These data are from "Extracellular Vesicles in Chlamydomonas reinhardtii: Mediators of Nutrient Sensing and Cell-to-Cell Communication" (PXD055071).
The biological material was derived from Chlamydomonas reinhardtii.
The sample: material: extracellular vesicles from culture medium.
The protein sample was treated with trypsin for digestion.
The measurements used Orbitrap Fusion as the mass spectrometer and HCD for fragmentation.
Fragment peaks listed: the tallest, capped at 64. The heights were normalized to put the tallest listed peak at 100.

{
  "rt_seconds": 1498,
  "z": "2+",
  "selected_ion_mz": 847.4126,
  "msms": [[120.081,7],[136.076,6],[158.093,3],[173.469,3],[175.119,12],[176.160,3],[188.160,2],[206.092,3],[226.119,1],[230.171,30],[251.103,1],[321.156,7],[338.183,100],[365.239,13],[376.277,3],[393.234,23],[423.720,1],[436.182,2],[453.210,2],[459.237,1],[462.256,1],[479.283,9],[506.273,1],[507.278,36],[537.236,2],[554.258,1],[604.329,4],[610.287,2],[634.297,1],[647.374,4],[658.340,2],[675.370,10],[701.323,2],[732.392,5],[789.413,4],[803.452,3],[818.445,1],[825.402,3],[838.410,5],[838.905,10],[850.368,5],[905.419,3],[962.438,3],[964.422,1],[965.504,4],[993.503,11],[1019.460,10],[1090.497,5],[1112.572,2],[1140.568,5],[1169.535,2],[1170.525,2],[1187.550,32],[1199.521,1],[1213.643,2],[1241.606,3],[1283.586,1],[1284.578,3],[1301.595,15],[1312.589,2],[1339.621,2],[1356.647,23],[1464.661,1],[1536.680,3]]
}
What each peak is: 120.081 F immonium, 136.076 Y immonium, 158.093 y1-NH3, 175.119 y1, 226.119 int(PAG), 230.171 intact tag, 321.156 y2-NH3, 338.183 y2, 365.239 a1, 393.234 b1, 436.182 y3-NH3, 453.210 y3, 479.283 a2, 507.278 b2, 537.236 y4-NH3, 554.258 y4, 604.329 b3, 647.374 a4, 658.340 b4-NH3, 675.370 b4, 701.323 y5, 732.392 b5, 789.413 b6, 838.410 parent-H2O++, 838.905 parent-NH3++, 905.419 y7, 962.438 y8, 965.504 a8, 993.503 b8, 1019.460 y9, 1090.497 y10, 1112.572 a9, 1140.568 b9, 1169.535 y11-H2O, 1170.525 y11-NH3, 1187.550 y11, 1241.606 b10, 1283.586 y12-H2O, 1284.578 y12-NH3, 1301.595 y12, 1339.621 b11-NH3, 1356.647 b11
Sequence: [TMT6plex]-YNPAGGGFFTDYR
Confidence: 0.99
Modified residues: a TMT 6/10/11-plex tag on the N-terminus; Precursor error: +0.4 ppm; Cleavages seen: 11 of 12; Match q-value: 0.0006; Residues whose order the peaks leave open: G7-F8